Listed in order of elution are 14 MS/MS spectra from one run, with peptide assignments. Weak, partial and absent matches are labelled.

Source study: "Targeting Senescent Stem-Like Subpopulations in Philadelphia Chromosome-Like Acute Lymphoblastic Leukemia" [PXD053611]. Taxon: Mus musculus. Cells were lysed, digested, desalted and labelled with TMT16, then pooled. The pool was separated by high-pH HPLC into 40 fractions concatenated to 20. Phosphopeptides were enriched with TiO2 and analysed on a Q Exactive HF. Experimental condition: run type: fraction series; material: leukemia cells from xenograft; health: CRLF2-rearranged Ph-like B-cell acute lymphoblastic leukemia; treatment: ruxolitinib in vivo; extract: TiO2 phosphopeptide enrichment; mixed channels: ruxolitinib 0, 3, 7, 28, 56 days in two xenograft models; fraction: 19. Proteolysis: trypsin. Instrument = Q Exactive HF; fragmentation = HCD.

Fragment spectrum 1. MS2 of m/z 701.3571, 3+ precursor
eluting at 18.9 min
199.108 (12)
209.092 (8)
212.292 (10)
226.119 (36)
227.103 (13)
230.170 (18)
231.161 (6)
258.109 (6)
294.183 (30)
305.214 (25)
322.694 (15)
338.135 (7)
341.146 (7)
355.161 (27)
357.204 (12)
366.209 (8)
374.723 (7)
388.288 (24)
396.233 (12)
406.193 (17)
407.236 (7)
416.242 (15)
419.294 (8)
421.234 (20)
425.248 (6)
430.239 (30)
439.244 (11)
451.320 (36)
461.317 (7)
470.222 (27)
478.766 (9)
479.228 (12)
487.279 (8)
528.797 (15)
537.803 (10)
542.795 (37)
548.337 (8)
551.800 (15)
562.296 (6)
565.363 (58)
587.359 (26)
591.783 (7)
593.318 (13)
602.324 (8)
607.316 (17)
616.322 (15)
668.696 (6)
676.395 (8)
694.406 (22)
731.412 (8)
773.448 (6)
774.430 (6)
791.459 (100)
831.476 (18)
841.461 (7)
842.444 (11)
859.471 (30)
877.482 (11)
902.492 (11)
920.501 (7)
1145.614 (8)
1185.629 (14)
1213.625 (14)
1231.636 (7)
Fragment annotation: -
Match: unassigned

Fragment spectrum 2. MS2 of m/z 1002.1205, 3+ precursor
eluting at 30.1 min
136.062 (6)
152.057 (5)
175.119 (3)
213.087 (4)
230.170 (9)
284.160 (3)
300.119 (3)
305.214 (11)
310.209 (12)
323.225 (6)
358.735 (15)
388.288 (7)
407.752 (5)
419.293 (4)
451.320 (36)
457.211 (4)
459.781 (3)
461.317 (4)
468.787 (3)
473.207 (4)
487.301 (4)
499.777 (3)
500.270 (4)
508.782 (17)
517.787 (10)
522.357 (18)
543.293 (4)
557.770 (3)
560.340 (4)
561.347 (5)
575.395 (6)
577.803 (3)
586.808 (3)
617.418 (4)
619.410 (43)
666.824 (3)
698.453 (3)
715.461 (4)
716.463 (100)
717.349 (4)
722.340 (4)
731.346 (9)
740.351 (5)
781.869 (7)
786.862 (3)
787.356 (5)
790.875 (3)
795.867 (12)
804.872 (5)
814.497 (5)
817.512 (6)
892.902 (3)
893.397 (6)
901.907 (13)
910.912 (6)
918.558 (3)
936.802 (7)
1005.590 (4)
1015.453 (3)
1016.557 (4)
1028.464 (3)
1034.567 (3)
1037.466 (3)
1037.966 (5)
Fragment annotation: y1 = 451.320, y2 = 522.357, y3 = 619.410, y3++ = 310.209, y4 = 716.463, y4++ = 358.735, y5 = 817.512, y6 = 918.558, y6++ = 459.781, b1 = 461.317, b2 = 617.418, b6++ = 557.770, y4-H2O = 698.453, b4-H3PO4 = 814.497, b4-H3PO4++ = 407.752, b6-H3PO4 = 1016.557, b6-H3PO4++ = 508.782, b10-H3PO4++ = 740.351, b11-H3PO4++ = 804.872, b13-H3PO4++ = 910.912, int. PD = 213.087, tag ion = 305.214
Match: (+304.21)-RRQS(+79.97)SDSC(+57.02)SEEPDS(+79.97)TTPPAK(+304.21) picked at isotope +1 (90%)
Elemental formula: C103[13C]14H195N31[15N]4O50P2S
Cleavages seen: 9 of 19
Protein: Zinc finger protein 687 (Znf687, Q9D2D7)
Protein's organism: Mus musculus
Order not fixed by the main ion series: Q3-D6, S7-S14

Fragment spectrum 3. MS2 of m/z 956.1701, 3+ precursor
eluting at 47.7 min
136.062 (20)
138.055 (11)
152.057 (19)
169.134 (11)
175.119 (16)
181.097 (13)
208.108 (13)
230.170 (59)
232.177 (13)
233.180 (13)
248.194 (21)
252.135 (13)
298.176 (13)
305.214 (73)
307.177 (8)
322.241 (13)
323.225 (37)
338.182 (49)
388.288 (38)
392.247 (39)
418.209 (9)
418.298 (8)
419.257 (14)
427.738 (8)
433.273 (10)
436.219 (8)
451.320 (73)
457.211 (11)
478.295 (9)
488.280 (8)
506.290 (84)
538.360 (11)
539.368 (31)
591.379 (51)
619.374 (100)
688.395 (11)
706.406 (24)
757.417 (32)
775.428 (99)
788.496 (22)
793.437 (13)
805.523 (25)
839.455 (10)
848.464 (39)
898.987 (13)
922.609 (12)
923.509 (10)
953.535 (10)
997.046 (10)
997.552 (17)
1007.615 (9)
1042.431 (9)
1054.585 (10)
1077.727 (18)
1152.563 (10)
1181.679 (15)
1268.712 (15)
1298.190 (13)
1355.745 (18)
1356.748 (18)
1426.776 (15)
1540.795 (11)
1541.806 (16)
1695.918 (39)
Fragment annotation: y1 = 451.320, y4 = 805.523, y6 = 1007.615, y8 = 1181.679, y9 = 1268.712, y10 = 1355.745, y11 = 1426.776, y14 = 1695.918, y14++ = 848.464, y15++ = 898.987, y17++ = 997.046, b1 = 392.247, b2 = 506.290, b3 = 619.374, b4 = 706.406, y4-NH3 = 788.496, y14-H2O++ = 839.455, b2-H2O = 488.280, b4-H2O = 688.395, b5-H3PO4 = 775.428, b8-H2O = 1152.563, a2 = 478.295, a3 = 591.379, int. PVT = 298.176, tag ion = 305.214, y17++ 13C = 997.552, y10 13C = 1356.748
Match: (+304.21)-SNISS(+79.97)PVTPTAASSSSTTPTRK(+304.21) picked at isotope +1 (95%)
Elemental formula: C105[13C]14H204N29[15N]4O45P
Cleavages seen: 14 of 21
Order not fixed by the main ion series: P6-V7, P9-A11, P19-R21

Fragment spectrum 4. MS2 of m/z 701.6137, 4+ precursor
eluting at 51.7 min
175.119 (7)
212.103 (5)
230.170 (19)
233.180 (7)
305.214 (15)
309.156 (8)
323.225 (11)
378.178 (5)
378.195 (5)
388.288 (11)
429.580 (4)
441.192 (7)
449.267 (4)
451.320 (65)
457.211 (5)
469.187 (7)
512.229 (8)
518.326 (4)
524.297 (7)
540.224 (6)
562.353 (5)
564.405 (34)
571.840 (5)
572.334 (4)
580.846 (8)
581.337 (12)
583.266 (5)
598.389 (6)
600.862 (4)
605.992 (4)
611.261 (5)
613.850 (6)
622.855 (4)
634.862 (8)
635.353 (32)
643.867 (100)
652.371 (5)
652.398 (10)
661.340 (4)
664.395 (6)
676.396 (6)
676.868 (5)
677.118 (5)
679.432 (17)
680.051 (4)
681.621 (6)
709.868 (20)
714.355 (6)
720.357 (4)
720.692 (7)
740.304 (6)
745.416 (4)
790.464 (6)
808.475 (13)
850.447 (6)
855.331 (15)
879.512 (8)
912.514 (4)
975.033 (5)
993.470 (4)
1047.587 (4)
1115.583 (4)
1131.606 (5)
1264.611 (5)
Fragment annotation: y1 = 451.320, y2 = 564.405, y3 = 679.432, y4 = 808.475, y5 = 879.512, y9++ = 661.340, y10++ = 709.868, b2 = 449.267, b3 = 562.353, b4 = 676.396, b8 = 1047.587, b8++ = 524.297, y4-H2O = 790.464, b10-H3PO4++ = 643.867, parent-H3PO4++++ = 676.868, int. PN = 212.103, int. PPN = 309.156, int. PPNC(+57.02) = 469.187, int. PPNC(+57.02)A = 540.224, int. PPNC(+57.02)AA = 611.261, tag ion = 305.214, parent-H3PO4++++ 13C = 677.118
Match: (+304.21)-GSLNASGRRT(+79.97)PPNC(+57.02)AAEDIK(+304.21) picked at isotope +1 (98%)
Elemental formula: C101[13C]14H195N32[15N]4O40PS
Cleavages seen: 11 of 19
Protein: Zinc finger protein 608 (Znf608, Q56A10)
Protein's organism: Mus musculus
Order not fixed by the main ion series: G1-S2, A5-R8, R9-T10, P12-A15

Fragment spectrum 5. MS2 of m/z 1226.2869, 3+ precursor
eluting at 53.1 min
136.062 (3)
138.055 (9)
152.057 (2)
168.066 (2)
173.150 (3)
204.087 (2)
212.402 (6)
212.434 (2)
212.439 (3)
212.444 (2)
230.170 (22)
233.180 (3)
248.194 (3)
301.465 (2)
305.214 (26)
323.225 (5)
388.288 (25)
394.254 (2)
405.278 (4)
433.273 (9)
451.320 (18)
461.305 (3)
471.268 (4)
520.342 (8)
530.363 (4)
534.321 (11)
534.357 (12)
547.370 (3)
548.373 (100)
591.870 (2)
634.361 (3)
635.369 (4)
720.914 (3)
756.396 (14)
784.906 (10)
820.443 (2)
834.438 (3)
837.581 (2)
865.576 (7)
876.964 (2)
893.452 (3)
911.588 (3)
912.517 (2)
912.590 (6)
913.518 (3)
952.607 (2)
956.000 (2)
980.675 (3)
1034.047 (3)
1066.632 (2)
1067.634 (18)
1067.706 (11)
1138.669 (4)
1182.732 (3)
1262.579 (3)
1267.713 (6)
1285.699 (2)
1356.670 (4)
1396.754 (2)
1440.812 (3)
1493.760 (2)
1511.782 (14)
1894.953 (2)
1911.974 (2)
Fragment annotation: y1 = 451.320, y2 = 548.373, y3 = 980.675, y4 = 1067.706, y4++ = 534.357, y5 = 1182.732, y5++ = 591.870, y7 = 1440.812, y7++ = 720.914, b1 = 433.273, b2 = 865.576, b3 = 952.607, b4 = 1067.634, b4++ = 534.321, b5 = 1138.669, b6 = 1267.713, b6++ = 634.361, b7 = 1396.754, b8 = 1511.782, b8++ = 756.396, b9++ = 784.906, b10++ = 834.438, y2-H2O = 530.363, y10-H3PO4++ = 876.964, y12-H3PO4++ = 956.000, y14-H3PO4++ = 1034.047, b8-H2O = 1493.760, b13-H3PO4 = 1894.953, a1 = 405.278, a2 = 837.581, int. K(+304.21)S = 520.342, int. K(+304.21)SD = 635.369, tag ion = 305.214
Match: (+304.21)-QK(+304.21)SDAEEDGVTGS(+79.97)QDEEDSK(+304.21)PK(+304.21) picked at isotope +1 (85%); alternatively (+304.21)-QK(+304.21)SDAEEDGVT(+79.97)GSQDEEDSK(+304.21)PK(+304.21) picked at isotope +1 (10%)
The peaks do not settle the modification site.
Elemental formula: C126[13C]28H252N31[15N]8O60P
Cleavages seen: 16 of 21
Protein: Calnexin (Canx, P35564)
Protein's organism: Mus musculus
Order not fixed by the main ion series: T11-D15

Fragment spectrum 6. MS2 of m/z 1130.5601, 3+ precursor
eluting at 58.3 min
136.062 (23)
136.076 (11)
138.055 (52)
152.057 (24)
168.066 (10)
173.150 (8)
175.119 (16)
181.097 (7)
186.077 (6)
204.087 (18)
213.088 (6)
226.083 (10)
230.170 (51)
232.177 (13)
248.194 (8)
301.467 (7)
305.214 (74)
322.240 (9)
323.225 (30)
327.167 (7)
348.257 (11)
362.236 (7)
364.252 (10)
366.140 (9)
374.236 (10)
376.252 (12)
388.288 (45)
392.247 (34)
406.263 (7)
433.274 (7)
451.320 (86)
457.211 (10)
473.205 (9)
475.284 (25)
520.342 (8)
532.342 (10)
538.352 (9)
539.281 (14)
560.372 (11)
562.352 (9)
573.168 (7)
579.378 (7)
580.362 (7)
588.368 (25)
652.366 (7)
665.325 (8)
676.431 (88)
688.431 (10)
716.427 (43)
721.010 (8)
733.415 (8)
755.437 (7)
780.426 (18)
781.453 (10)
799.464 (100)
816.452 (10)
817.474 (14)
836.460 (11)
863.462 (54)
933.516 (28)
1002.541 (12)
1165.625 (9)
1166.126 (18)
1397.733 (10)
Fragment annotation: y1 = 451.320, y2 = 579.378, y3 = 676.431, y4 = 836.460, y5 = 933.516, b1 = 392.247, b2 = 539.281, b3 = 652.366, b4 = 780.426, y2-NH3 = 562.352, y6-H3PO4 = 1002.541, y16-H3PO4++ = 1165.625, b2-CH4SO = 475.284, b3-CH4SO = 588.368, b4-CH4SO = 716.427, b5-H3PO4 = 863.462, a1 = 364.252, int. PPDQNL = 665.325, tag ion = 305.214, y16-H3PO4++ 13C = 1166.126
Match: (+304.21)-SM(+15.99)LQT(+79.97)PPDQNLSGSK(+304.21)S(+79.97)PC(+57.02)PQK(+304.21) picked at isotope +1 (90%)
Elemental formula: C119[13C]21H235N31[15N]6O50P2S2
Cleavages seen: 9 of 20
Protein: Serine/arginine repetitive matrix protein 2 (Srrm2, Q8BTI8)
Protein's organism: Mus musculus
Order not fixed by the main ion series: T5-S16

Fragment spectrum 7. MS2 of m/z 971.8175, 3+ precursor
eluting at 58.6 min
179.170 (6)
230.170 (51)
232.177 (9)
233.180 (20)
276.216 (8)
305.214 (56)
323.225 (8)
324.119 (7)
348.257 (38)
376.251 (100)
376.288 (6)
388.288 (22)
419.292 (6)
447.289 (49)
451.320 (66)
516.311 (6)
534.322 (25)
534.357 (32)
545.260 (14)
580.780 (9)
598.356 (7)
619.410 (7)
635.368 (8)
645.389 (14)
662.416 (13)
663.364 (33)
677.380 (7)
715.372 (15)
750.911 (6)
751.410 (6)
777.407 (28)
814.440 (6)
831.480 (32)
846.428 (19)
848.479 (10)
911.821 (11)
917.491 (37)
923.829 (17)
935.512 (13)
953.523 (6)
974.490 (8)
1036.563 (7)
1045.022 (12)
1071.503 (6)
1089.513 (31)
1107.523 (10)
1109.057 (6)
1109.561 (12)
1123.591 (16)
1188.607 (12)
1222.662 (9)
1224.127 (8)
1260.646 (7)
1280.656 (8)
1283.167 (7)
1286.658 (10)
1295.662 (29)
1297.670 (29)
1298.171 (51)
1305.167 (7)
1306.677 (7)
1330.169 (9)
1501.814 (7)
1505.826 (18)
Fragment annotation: y1 = 451.320, b1 = 376.251, b2 = 447.289, b3 = 534.322, b4 = 663.364, b5 = 777.407, b3-H2O = 516.311, b6-H3PO4 = 846.428, b7-H3PO4 = 974.490, b8-H3PO4 = 1089.513, a1 = 348.257, a2 = 419.292, a4 = 635.368, tag ion = 305.214
Match: (+304.21)-AASENS(+79.97)QDAFRVVSTSGEQLK(+304.21) picked at isotope +1 (50%); alternatively (+304.21)-AASENSQDAFRVVS(+79.97)TSGEQ(+0.98)LK(+304.21) (5%)

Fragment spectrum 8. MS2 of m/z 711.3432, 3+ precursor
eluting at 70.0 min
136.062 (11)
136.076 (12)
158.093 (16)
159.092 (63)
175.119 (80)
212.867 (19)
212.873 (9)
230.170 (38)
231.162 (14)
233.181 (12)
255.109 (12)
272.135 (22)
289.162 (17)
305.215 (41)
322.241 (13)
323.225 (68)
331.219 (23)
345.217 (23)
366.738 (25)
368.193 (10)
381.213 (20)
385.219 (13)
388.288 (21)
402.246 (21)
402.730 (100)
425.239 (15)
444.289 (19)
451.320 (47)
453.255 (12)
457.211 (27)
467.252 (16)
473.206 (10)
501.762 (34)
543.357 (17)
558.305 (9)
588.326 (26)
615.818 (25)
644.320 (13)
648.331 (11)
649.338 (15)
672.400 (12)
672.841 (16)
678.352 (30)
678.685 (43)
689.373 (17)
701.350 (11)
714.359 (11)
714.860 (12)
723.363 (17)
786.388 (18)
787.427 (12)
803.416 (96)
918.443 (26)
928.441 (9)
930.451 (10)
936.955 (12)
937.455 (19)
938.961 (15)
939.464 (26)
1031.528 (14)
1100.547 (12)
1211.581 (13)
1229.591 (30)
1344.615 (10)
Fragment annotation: y1 = 175.119, y2 = 289.162, y3 = 402.246, y4 = 588.326, y5 = 689.373, y6 = 803.416, y7 = 918.443, y8 = 1031.528, b1++ = 231.162, b3++ = 345.217, b4++ = 402.730, b5++ = 467.252, y1-NH3 = 158.093, y2-NH3 = 272.135, y3-NH3 = 385.219, y6-NH3 = 786.388, y9-H3PO4 = 1100.547, y10-H3PO4 = 1229.591, y11-H3PO4 = 1344.615, b2-NH3 = 543.357, b3-NH3 = 672.400, b4-NH3 = 787.427, b6-H3PO4++ = 501.762, b7-H3PO4++ = 558.305, b8-H3PO4++ = 615.818, b9-H3PO4++ = 672.841, b10-H3PO4++ = 723.363, parent-H3PO4+++ = 678.352, imm. W = 159.092, tag ion = 305.215, parent-H3PO4+++ 13C = 678.685
Match: (+304.21)-RVEDES(+79.97)LDNTWLNR picked at isotope +1 (99%)
Elemental formula: C81[13C]7H141N24[15N]2O33P
Cleavages seen: 12 of 13
Protein: Cohesin subunit SA-1 (Stag1, Q9D3E6)
Protein's organism: Mus musculus
Order not fixed by the main ion series: V2-E3

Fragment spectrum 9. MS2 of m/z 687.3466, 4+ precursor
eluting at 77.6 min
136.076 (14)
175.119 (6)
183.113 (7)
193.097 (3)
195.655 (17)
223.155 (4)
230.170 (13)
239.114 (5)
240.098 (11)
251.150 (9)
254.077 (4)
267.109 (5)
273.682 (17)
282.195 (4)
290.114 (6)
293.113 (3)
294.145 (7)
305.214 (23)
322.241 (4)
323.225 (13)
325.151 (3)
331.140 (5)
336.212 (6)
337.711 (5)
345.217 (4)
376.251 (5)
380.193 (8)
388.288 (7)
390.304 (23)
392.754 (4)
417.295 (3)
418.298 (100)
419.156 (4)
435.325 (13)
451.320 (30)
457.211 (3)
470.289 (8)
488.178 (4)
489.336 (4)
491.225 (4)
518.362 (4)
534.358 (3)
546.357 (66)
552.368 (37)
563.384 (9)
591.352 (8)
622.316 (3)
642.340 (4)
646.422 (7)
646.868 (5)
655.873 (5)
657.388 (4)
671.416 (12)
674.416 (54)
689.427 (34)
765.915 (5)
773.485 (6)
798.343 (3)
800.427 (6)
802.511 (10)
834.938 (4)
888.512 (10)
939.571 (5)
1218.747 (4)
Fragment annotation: y1 = 451.320, y2 = 552.368, y3 = 689.427, y3++ = 345.217, y4 = 802.511, y5 = 939.571, y5++ = 470.289, y7++ = 591.352, y8++ = 655.873, y10++ = 765.915, b1 = 418.298, b2 = 546.357, b3 = 674.416, b4 = 773.485, b5 = 888.512, y2-H2O = 534.358, y3-H2O = 671.416, y3-H2O++ = 336.212, y4-H2O++ = 392.754, y8-H2O++ = 646.868, y11-H3PO4++ = 800.427, b3-NH3 = 657.388, a1 = 390.304, a2 = 518.362, a3 = 646.422, int. HL-CO = 223.155, int. HT = 239.114, int. HL = 251.150, int. EH = 267.109, int. YE = 293.113, int. LEH = 380.193, imm. Y = 136.076, tag ion = 305.214
Match: (+304.21)-IQQVDC(+57.02)S(+79.97)GYELEHLHTK(+304.21) picked at isotope +1 (98%)
Elemental formula: C104[13C]14H188N27[15N]4O39PS
Cleavages seen: 13 of 16
Protein: Nuclear pore complex protein Nup98-Nup96 (Nup98, Q6PFD9)
Protein's organism: Mus musculus
Order not fixed by the main ion series: C6-S7, G8-Y9, L11-E12

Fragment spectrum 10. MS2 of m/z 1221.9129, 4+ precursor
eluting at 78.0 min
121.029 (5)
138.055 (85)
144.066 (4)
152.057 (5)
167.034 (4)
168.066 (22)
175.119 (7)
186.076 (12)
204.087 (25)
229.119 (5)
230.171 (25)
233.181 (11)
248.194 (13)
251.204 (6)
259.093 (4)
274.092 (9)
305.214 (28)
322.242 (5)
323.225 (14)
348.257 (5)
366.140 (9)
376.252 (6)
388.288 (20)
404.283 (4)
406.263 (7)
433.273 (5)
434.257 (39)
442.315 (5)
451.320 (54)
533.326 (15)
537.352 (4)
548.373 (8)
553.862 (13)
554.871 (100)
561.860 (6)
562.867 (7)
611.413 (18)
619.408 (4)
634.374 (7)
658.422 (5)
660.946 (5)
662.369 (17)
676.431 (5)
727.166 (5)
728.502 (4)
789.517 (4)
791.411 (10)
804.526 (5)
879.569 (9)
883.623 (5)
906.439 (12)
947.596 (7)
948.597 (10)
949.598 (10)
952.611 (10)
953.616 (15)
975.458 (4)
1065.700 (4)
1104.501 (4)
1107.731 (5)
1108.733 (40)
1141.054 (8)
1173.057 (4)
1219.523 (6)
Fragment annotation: y1 = 451.320, y2 = 883.623, y2++ = 442.315, y4 = 1108.733, y4++ = 554.871, b3 = 634.374, int. PQK(+304.21) = 658.422, tag ion = 305.214
Match: (+304.21)-LTDPGLSSLSALSSQVAN(+0.98)LPNTVQHM(+15.99)LLSDALT(+79.97)PQK(+304.21)K(+304.21) (10%); alternatively (+304.21)-LTDPGLSSLSALSSQVANLPN(+0.98)TVQHM(+15.99)LLSDALT(+79.97)PQK(+304.21)K(+304.21) (10%); alternatively (+304.21)-LTDPGLS(+79.97)SLSALSSQVANLPNTVQHM(+15.99)LLSDALTPQK(+304.21)K(+304.21) picked at isotope +1 (10%); alternatively (+304.21)-LTDP(+15.99)GLSSLSALSSQVANLPNTVQHMLLSDALT(+79.97)PQK(+304.21)K(+304.21) picked at isotope +1 (5%)

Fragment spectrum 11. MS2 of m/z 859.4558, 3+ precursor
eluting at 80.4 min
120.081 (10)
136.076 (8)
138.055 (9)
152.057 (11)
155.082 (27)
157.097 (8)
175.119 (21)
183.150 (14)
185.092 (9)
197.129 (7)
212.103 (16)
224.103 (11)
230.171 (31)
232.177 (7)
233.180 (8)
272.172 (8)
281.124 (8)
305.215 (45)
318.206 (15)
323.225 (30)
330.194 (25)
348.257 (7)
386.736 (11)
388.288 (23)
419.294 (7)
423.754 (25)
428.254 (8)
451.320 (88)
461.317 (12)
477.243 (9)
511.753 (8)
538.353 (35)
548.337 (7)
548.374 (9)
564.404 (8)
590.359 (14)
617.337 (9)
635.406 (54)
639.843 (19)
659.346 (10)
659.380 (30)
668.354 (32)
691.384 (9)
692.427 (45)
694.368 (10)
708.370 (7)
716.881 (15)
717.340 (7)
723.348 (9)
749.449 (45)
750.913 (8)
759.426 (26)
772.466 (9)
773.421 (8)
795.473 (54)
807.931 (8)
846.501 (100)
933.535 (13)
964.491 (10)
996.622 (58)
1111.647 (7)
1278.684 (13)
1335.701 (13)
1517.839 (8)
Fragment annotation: y1 = 451.320, y2 = 538.353, y3 = 635.406, y3++ = 318.206, y4 = 692.427, y5 = 749.449, y6 = 846.501, y6++ = 423.754, y7 = 933.535, b1 = 461.317, b2 = 590.359, b10++ = 717.340, y13-H2O++ = 750.913, b3-H3PO4 = 659.380, b3-H3PO4++ = 330.194, b4-H3PO4 = 772.466, b4-H3PO4++ = 386.736, b5-H2O++ = 477.243, b9-H3PO4 = 1278.684, b9-H3PO4++ = 639.843, b10-H3PO4 = 1335.701, b10-H3PO4++ = 668.354, b11-H3PO4++ = 716.881, b12-H3PO4++ = 773.421, int. GP = 155.082, int. SP-CO = 157.097, int. SP = 185.092, int. PGG = 212.103, imm. F = 120.081, tag ion = 305.215
Match: (+304.21)-RES(+79.97)LTSFGNGPLSPGGPSK(+304.21) (90%)
Elemental formula: C97[13C]14H181N26[15N]4O37P
Cleavages seen: 10 of 18
Protein: Inositol 1,4,5-trisphosphate-gated calcium channel ITPR1 (Itpr1, P11881)
Protein's organism: Mus musculus
Order not fixed by the main ion series: S3-G10, P11-L12

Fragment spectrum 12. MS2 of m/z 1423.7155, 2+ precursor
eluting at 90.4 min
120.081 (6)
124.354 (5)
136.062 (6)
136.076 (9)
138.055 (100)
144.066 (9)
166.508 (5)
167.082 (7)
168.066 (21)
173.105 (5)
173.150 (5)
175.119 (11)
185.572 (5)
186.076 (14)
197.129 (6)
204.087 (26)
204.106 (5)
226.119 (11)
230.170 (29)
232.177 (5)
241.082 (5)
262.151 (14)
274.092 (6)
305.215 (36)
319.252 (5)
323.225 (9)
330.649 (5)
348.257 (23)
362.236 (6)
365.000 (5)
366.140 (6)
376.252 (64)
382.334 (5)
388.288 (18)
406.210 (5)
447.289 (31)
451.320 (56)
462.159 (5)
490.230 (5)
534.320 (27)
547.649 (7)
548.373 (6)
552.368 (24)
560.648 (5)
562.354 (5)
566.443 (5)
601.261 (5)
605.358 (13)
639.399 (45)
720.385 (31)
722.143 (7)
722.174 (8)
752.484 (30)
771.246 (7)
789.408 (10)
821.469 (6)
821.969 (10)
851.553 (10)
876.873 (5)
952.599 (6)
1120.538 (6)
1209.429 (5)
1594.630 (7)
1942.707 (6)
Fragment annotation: y1 = 451.320, y2 = 552.368, y3 = 639.399, y4 = 752.484, y5 = 851.553, y6 = 952.599, b1 = 376.252, b2 = 447.289, b3 = 534.320, b4 = 605.358, b5 = 720.385, b6-H3PO4 = 789.408, b9-H3PO4 = 1120.538, a1 = 348.257, imm. F = 120.081, tag ion = 305.215
Match: (+304.21)-AASADS(+79.97)TTEGTPTDGFTVLSTK(+304.21) picked at isotope +1 (50%); alternatively (+304.21)-AASADSTTEGT(+79.97)PTDGFTVLSTK(+304.21) picked at isotope +1 (15%); alternatively (+304.21)-AASADST(+79.97)TEGTPTDGFTVLSTK(+304.21) picked at isotope +1 (10%); alternatively (+304.21)-AASADSTT(+79.97)EGTPTDGFTVLSTK(+304.21) picked at isotope +1 (10%)
The peaks do not settle the modification site.
Protein: Core histone macro-H2A.1 (Macroh2a1, Q9QZQ8)
Protein's organism: Mus musculus

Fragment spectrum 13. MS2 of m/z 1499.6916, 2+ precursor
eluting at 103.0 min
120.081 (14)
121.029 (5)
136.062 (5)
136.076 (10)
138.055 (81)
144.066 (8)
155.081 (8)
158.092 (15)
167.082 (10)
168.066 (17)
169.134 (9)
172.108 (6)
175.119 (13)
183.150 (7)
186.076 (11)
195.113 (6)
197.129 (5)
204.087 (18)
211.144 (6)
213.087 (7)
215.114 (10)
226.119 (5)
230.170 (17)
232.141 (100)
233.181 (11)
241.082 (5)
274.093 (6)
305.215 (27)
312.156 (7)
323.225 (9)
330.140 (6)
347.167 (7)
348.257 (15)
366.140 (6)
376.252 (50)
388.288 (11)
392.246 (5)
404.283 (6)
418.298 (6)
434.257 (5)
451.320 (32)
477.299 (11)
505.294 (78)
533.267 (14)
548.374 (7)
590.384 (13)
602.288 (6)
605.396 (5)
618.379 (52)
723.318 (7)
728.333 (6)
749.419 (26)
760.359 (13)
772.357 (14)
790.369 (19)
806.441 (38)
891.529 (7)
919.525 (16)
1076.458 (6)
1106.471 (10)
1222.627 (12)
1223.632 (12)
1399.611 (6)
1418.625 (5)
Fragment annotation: y1 = 175.119, y2 = 232.141, y3 = 347.167, y5 = 533.267, b1 = 376.252, b2 = 505.294, b3 = 618.379, b4 = 749.419, b5 = 806.441, b6 = 919.525, b9 = 1222.627, y1-NH3 = 158.092, y2-NH3 = 215.114, y3-NH3 = 330.140, y6-H3PO4 = 602.288, y8-H3PO4 = 790.369, y11-H3PO4 = 1106.471, a1 = 348.257, a2 = 477.299, a3 = 590.384, a6 = 891.529, int. PV-CO = 169.134, int. PV = 197.129, int. PVD = 312.156, imm. F = 120.081, tag ion = 305.215, b9 13C = 1223.632
Match: (+304.21)-AELMGISTDIFPVDNSDTSS(+79.97)SVDGR picked at isotope +1 (90%); alternatively (+304.21)-AELMGISTDIFPVDNSDTS(+79.97)SSVDGR picked at isotope +1 (5%)
The peaks do not settle the modification site.
Elemental formula: C116[13C]7H199N30[15N]2O50PS
Cleavages seen: 11 of 24
Protein: PHD finger protein 14 (Phf14, Q9D4H9)
Protein's organism: Mus musculus
Order not fixed by the main ion series: S7-D9, I10-S20, S21-V22

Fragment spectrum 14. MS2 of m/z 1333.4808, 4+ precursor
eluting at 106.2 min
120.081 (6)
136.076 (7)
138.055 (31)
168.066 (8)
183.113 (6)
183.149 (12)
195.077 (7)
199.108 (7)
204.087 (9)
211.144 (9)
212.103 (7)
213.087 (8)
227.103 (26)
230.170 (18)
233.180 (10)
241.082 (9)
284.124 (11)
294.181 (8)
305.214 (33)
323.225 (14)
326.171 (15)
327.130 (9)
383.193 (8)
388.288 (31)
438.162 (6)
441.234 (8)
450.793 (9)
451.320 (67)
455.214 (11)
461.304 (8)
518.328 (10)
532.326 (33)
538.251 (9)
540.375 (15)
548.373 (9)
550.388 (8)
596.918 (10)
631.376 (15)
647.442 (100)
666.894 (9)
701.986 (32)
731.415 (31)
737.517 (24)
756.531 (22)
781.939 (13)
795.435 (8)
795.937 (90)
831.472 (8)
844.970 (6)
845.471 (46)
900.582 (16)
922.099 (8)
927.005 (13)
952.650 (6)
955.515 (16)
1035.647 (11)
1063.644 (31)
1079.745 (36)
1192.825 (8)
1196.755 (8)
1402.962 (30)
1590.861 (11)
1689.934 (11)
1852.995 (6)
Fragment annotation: y1 = 451.320, y2 = 550.388, y3 = 647.442, y4 = 1079.745, y4++ = 540.375, y5 = 1192.825, y5++ = 596.918, y7 = 1402.962, y7++ = 701.986, y11++ = 922.099, b1 = 737.517, b2 = 900.582, b2++ = 450.793, b3 = 1063.644, b3++ = 532.326, b5++ = 631.376, b6++ = 666.894, b7++ = 731.415, b8 = 1590.861, b8++ = 795.937, b9 = 1689.934, b9++ = 845.471, b10 = 1852.995, b10++ = 927.005, b11++ = 955.515, a3 = 1035.647, int. PL-CO = 183.149, int. PT = 199.108, int. PL = 211.144, int. PE = 227.103, int. GPE = 284.124, int. PEV = 326.171, int. GPEV = 383.193, int. PLTE = 441.234, int. PEVE = 455.214, int. PIIK(+304.21) = 756.531, int. PIIK(+304.21)PV = 952.650, imm. Y = 136.076, tag ion = 305.214
Match: (+304.21)-K(+304.21)YYPTAEEVYGPEVET(+79.97)IVQEEDTQPLTEPIIK(+304.21)PVK(+304.21) picked at isotope +1 (50%); alternatively (+304.21)-K(+304.21)YYPTAEEVYGPEVETIVQEEDT(+79.97)QPLTEPIIK(+304.21)PVK(+304.21) picked at isotope +1 (35%)
The peaks do not settle the modification site.
Protein: 116 kDa U5 small nuclear ribonucleoprotein component (Eftud2, O08810)
Protein's organism: Mus musculus